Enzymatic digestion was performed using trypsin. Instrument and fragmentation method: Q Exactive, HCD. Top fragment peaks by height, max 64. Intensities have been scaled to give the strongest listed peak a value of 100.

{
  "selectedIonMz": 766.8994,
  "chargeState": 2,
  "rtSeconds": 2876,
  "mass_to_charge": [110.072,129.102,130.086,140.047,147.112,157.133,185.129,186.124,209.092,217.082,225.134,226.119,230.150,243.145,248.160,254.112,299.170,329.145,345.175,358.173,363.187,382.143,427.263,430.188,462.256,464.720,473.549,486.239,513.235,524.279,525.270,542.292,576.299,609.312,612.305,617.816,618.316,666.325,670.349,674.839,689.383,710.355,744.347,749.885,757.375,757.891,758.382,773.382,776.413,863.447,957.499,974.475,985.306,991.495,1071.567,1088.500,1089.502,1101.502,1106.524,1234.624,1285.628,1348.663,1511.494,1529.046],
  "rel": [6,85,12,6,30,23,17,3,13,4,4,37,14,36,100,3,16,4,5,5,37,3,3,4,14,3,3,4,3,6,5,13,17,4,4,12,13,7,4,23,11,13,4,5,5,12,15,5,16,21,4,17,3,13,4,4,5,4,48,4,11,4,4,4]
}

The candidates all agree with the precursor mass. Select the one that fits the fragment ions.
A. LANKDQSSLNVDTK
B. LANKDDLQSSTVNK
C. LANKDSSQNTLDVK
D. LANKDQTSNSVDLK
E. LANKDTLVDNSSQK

LANKDQSSLNVDTK (A).

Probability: 0.99
Labelled peaks: y1-H2O (129.102); y1-NH3 (130.086); y1 (147.112); a2 (157.133); b2 (185.129); int. DT (217.082); y2-H2O (230.150); int. NK (243.145); y2 (248.160); b3 (299.170); int. NVD (329.145); y3-H2O (345.175); int. NKD (358.173); y3 (363.187); b4 (427.263); y4 (462.256); b5-H2O (524.279); b5-NH3 (525.270); b5 (542.292); y5 (576.299); y11-NH3 2+ (609.312); y11 2+ (617.816); y11 2+ isotope (618.316); y12-NH3 2+ (666.325); b6 (670.349); y12 2+ (674.839); y6 (689.383); y13 2+ (710.355); b7 (757.375); precursor-H2O 2+ (757.891); precursor-NH3 2+ (758.382); y7 (776.413); y8 (863.447); b9 (957.499); y9-NH3 (974.475); y9 (991.495); y10-NH3 (1089.502); y10 (1106.524); y11 (1234.624); b12 (1285.628); y12 (1348.663)